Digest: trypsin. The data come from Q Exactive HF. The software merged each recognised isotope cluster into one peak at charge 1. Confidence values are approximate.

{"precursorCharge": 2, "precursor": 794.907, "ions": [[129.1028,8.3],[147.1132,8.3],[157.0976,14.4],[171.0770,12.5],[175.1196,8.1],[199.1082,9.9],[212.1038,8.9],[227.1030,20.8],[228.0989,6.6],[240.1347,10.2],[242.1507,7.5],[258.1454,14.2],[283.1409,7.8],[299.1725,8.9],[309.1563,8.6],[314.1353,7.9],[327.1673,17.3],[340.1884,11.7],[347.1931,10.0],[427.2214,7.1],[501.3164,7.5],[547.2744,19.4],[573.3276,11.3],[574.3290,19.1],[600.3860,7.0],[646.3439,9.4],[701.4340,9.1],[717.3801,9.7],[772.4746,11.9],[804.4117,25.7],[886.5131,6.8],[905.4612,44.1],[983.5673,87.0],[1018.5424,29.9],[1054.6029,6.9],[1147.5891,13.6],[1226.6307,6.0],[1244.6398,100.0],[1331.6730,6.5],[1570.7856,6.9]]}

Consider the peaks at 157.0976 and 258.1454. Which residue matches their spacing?
The observed gap, 101.0478, agrees with the residue mass of threonine (T), 101.0477.

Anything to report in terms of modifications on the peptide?
Modifications to report: none.

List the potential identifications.
#1 VGTSPELTSAVAEAEK, probability 99%

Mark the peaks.
129.1028,a2
147.1132,y1
157.0976,b2
199.1082,internal PE-CO
227.1030,internal PE
240.1347,b3-H2O
242.1507,internal AVA
258.1454,b3
314.1353,internal SPE
327.1673,b4-H2O
340.1884,internal PEL
347.1931,y3
427.2214,internal SPEL
547.2744,y5
646.3439,y6
717.3801,y7
804.4117,y8
905.4612,y9
1018.5424,y10
1147.5891,y11
1226.6307,y12-H2O
1244.6398,y12
1331.6730,y13

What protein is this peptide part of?
Phosphoglucosamine mutase (glmM, A0ABY3Z3M7), residues 390 to 405.